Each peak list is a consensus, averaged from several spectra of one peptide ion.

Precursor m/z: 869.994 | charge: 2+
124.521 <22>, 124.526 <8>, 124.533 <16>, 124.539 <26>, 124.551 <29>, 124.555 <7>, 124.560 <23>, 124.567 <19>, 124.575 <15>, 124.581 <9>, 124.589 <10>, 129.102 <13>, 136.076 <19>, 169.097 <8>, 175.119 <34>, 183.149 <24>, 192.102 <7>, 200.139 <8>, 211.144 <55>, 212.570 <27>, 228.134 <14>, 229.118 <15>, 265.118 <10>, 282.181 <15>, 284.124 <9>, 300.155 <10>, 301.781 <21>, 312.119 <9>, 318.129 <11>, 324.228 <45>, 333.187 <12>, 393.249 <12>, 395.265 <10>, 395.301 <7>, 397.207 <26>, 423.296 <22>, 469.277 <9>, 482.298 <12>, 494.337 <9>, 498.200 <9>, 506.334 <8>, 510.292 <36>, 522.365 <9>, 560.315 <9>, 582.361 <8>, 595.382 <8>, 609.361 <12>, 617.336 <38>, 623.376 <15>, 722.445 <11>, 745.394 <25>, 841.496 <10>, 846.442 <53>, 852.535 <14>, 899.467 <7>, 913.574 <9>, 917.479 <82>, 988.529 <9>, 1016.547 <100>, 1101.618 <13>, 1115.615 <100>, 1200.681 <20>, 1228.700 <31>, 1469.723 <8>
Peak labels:
  175.12 y1
  333.19 y3
  229.12 b2
  300.16 b3
  397.21 b4
  510.29 b5
  623.38 b6
  722.45 b7
  482.30 a5
  595.38 a6
Sequence: LDAPLIVVATQGGK(+43.01)SAR - 90%
Matched intensity: 14% | Bond coverage: 8 of 16 | Order not fixed by the main ion series: L1-D2, V8-K14, S15-A16

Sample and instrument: Sample organism: Escherichia coli. Precursor fragmentation: HCD.